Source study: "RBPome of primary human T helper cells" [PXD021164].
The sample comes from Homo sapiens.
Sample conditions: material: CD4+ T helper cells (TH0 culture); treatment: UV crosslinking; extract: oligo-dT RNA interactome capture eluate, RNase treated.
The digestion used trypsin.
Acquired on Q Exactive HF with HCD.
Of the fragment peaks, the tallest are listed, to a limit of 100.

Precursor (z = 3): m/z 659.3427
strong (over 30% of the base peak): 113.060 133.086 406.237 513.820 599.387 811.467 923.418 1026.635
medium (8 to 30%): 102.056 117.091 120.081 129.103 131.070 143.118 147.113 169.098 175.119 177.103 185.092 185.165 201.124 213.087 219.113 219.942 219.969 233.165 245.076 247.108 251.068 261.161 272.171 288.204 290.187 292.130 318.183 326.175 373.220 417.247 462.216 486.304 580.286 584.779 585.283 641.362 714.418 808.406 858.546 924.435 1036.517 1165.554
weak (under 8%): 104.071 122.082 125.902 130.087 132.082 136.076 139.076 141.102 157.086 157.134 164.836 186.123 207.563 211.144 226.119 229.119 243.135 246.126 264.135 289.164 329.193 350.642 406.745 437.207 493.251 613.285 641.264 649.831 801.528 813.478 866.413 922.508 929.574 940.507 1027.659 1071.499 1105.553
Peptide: ALNH[Carbamidomethyl]SVEDIEPDLLTPR - 55%; or [Carbamidomethyl]-ALNHSVEDIEPDLLTPR - 15%
The site of the modification is ambiguous.
Measured neutral mass: 1975.006 Da
Peak assignments, assuming the first: 811.467 = y7; 923.418 = b8; 599.387 = y5; 406.237 = y7++; 175.119 = y1; 373.220 = y3; 486.304 = y4; 714.418 = y6; 102.056 = immonium E; 1036.517 = b9; 462.216 = b8++; 1165.554 = b10; 272.171 = y2; 808.406 = b7; 580.286 = b5; 940.507 = y8; 157.134 = a2; 922.508 = y8-H2O; 493.251 = b4